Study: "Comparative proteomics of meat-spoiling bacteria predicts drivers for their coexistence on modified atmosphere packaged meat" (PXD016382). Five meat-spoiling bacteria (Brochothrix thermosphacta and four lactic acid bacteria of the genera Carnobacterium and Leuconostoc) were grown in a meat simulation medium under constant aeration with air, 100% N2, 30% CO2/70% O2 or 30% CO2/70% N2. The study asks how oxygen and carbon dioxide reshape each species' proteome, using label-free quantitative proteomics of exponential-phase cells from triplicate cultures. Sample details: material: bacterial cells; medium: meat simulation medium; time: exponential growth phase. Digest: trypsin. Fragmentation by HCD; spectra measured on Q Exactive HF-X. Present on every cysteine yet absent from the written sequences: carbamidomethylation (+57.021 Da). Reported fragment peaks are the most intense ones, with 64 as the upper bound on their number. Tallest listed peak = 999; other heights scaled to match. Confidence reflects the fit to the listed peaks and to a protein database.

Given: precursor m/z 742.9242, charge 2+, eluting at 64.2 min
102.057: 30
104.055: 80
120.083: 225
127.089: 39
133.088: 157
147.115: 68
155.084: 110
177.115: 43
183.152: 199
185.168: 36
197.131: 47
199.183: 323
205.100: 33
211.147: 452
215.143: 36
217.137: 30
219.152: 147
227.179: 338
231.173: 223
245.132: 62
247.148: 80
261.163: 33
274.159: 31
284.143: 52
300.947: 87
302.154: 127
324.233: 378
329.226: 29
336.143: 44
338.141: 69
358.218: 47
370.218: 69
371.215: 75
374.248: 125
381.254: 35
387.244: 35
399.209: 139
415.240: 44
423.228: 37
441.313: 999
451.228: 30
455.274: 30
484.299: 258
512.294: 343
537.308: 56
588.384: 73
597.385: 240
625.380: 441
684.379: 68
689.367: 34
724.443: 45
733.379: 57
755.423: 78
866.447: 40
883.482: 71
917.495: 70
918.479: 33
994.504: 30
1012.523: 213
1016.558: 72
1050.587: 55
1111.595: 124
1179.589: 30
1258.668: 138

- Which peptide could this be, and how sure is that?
  * LLFVEQAFNYLK 0.99

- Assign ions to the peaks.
  102.06 imm(E), 120.08 imm(F), 147.12 y1, 199.18 a2, 227.18 b2, 374.25 b3, 537.31 y4, 684.38 y5, 755.42 y6, 866.45 y7-NH3, 883.48 y7, 994.50 y8-H2O, 1012.52 y8, 1111.60 y9, 1258.67 y10

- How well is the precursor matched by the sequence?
  Using the theoretical m/z of 742.9110, one obtains an error of +17.7 ppm.

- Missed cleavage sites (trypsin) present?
  It has none.

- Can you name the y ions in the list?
  y1, y4, y5, y6, y7, y8, y9 and y10.

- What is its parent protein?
  Class I SAM-dependent methyltransferase (BTBSAS_10280, A0A1D2LXR1, Brochothrix thermosphacta), residues 223 to 234.